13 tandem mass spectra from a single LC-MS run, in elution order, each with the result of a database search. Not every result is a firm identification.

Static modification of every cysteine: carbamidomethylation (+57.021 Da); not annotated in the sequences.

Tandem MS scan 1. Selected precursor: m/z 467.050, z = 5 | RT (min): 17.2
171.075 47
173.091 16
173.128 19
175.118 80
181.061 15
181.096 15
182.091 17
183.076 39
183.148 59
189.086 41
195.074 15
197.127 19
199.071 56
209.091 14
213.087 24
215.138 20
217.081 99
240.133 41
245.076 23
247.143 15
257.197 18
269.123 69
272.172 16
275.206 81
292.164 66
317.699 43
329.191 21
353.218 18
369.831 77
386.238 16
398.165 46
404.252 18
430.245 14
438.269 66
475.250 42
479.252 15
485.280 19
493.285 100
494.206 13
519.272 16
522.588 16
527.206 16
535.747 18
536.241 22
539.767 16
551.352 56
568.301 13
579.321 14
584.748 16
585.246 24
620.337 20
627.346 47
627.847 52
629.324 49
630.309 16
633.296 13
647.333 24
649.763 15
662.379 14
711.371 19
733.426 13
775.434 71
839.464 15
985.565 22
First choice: no peptide assigned

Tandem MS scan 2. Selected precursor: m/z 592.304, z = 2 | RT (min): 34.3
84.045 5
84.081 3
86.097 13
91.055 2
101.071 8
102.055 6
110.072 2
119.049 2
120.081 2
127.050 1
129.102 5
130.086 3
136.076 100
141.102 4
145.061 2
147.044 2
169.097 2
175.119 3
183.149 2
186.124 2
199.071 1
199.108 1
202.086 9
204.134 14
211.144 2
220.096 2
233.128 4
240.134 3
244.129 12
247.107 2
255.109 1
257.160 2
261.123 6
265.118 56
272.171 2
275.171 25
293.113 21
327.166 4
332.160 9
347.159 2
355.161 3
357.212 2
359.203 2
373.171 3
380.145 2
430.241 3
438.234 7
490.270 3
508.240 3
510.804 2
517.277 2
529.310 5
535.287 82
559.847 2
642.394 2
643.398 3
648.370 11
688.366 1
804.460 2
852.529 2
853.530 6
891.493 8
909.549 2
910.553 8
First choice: unassigned
Part of the spectrum fits: GSQGPLLVASPR, charge 2, m/z 591.34; its peaks: b2+ 145.061, y1+ 175.119, y2+ 272.171, y3+ 359.203, y4+ 430.241, y5+ 529.310, y6+ 642.394, y8+ 852.529, y9+ 909.549

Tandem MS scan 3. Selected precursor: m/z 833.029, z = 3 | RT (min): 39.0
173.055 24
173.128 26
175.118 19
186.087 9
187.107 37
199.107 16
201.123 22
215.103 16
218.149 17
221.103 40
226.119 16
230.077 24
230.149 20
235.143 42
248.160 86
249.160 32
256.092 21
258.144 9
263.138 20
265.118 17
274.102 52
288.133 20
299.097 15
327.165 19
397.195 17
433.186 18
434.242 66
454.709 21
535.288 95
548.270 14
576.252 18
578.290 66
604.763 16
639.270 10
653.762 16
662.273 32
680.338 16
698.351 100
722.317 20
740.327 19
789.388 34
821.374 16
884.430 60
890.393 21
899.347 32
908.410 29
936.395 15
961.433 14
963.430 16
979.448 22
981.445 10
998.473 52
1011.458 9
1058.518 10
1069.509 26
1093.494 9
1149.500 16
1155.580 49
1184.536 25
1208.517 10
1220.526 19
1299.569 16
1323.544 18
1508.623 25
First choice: unknown

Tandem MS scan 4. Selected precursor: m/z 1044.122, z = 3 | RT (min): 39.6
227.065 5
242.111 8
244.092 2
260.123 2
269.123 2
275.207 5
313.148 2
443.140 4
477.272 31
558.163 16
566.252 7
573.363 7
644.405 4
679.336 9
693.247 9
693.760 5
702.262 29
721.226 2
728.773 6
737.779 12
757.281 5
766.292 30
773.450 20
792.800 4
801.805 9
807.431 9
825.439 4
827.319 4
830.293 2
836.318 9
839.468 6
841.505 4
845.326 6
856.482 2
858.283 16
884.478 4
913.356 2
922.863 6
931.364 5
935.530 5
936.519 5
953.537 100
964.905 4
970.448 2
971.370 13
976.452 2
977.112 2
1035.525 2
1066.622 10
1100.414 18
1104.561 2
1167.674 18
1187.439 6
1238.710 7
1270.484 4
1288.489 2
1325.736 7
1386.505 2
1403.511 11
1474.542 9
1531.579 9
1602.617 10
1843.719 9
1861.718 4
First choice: STATTDNFSASCCAGPQAPLQRCCGGVTR (long shot)
Annotated peaks:
242.111: b3-H2O+
260.123: b3+
679.336: y12-NH3++
1386.505: b13-NH3+
1403.511: b13+
1474.542: b14+
1531.579: b15+

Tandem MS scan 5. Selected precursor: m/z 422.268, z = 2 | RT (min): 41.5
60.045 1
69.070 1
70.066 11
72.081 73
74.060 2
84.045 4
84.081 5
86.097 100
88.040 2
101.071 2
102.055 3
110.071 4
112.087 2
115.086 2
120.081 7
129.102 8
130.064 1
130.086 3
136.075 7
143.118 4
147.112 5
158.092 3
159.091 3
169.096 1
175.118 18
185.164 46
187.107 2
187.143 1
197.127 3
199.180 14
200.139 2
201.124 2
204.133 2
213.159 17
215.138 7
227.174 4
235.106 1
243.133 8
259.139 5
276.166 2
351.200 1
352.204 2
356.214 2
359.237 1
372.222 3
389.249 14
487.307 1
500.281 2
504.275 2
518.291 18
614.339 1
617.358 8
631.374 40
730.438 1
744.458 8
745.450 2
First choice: VLLELTR (near certain)
Protein: MIF4G-like type 1 domain-containing protein (PTTT1_LOCUS51482, A0A8J9SFS0)
Location: 662-668
Annotated peaks:
72.081: imm. V
74.060: imm. T
84.045: imm. E-H2O
86.097: imm. L/I
102.055: imm. E
112.087: imm. R-NH3
158.092: y1-NH3+
175.118: y1+
185.164: a2+
187.143: LT-CO internal
197.127: LT-H2O internal
199.180: LL-CO internal
213.159: b2+
215.138: LT internal
227.174: LL internal
243.133: LE internal
259.139: y2-NH3+
276.166: y2+
356.214: LLE internal
372.222: y3-NH3+
389.249: y3+
500.281: y4-H2O+
518.291: y4+
631.374: y5+
744.458: y6+

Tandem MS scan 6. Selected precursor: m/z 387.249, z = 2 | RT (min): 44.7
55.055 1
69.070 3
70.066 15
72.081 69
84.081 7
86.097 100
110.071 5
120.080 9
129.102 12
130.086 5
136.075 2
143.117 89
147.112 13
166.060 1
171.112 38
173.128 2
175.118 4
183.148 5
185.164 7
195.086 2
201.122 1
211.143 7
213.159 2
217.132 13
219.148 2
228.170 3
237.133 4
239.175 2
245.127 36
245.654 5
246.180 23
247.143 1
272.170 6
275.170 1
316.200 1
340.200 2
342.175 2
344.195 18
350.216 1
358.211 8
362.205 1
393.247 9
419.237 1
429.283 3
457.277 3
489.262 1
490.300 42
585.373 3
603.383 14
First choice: no reliable match

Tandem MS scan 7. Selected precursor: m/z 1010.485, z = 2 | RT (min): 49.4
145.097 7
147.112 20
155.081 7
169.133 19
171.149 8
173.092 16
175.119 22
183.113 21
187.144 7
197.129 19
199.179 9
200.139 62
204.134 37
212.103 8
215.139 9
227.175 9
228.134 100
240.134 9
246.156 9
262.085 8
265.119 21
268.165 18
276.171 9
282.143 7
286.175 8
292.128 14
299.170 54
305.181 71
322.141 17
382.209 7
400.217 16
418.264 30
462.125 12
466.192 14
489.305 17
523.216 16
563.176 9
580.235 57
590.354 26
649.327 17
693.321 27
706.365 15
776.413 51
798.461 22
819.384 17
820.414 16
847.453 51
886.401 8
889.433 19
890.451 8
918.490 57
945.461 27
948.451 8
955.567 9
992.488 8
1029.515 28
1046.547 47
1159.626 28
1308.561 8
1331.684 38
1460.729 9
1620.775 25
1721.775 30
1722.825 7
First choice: no reliable match

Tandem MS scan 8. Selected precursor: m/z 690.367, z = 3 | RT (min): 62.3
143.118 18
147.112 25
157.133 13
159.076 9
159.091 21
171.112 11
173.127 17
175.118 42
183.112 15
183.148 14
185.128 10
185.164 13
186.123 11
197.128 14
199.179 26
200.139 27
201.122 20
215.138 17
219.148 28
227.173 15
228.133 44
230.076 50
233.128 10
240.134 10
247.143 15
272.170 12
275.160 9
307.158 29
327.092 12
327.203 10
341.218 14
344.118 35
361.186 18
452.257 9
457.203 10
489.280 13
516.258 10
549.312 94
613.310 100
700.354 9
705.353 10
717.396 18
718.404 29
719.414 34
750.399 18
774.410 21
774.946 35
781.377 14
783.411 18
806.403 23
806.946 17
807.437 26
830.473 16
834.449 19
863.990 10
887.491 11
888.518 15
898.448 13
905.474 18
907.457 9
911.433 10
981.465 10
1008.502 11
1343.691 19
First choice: unidentified

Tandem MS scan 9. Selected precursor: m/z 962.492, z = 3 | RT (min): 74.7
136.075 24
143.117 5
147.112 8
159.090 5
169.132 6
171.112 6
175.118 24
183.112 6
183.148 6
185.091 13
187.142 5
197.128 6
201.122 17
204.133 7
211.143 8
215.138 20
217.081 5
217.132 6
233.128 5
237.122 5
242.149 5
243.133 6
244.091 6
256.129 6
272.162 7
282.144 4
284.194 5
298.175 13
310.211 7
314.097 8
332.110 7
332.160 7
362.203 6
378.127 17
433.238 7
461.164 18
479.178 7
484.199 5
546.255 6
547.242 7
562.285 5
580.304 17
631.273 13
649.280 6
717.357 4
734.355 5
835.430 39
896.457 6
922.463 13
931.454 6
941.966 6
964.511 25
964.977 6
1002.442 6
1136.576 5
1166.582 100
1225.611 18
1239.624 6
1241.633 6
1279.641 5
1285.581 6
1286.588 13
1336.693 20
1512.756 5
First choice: no peptide assigned

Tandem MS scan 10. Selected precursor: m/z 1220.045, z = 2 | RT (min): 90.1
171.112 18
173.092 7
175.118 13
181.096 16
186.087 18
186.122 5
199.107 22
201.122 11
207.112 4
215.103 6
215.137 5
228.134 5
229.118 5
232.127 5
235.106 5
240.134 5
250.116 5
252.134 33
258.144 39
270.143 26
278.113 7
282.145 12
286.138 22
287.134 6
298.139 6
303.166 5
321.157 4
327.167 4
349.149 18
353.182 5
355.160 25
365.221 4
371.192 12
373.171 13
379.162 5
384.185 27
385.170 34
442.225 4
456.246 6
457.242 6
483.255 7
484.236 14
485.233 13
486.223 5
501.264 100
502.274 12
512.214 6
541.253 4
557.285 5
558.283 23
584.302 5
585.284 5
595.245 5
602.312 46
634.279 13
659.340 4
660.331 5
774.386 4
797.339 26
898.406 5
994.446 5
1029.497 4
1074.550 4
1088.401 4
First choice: none found

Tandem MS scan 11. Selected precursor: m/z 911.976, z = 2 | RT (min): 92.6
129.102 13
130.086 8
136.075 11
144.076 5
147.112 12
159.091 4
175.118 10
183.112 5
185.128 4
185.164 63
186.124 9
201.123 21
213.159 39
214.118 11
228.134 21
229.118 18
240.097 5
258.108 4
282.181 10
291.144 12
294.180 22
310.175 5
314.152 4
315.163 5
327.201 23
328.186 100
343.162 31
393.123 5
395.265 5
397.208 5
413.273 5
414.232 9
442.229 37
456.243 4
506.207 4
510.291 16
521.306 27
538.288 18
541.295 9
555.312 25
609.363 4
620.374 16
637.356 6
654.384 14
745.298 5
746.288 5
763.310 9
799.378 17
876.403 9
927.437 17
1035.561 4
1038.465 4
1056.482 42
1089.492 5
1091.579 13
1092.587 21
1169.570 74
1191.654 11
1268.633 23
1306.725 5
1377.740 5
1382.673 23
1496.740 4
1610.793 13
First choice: unidentified

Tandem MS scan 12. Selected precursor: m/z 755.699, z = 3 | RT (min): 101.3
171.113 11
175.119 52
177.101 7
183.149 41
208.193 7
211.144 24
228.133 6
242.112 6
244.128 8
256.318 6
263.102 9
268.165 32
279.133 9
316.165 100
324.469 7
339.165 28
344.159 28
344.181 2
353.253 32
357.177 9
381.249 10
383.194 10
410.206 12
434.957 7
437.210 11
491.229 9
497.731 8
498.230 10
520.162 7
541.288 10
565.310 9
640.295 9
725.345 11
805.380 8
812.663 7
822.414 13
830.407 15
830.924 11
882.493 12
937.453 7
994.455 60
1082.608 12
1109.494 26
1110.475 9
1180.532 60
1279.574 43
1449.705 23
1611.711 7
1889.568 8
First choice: unassigned

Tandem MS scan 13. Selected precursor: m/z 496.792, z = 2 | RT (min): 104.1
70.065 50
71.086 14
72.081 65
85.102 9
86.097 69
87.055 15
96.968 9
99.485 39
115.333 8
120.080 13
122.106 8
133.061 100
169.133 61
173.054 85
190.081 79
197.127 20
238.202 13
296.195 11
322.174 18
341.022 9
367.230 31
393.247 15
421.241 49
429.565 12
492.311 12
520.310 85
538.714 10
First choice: none found

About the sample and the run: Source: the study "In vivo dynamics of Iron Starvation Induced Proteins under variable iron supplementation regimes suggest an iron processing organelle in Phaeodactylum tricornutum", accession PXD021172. The sample analysed here came from Phaeodactylum tricornutum. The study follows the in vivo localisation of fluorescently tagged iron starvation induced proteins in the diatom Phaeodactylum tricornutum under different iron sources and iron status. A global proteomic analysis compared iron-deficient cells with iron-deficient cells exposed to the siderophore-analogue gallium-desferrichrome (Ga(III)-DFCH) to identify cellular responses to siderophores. Recorded for this sample: material: cells. Digest: trypsin. The spectra were recorded on Q Exactive Plus.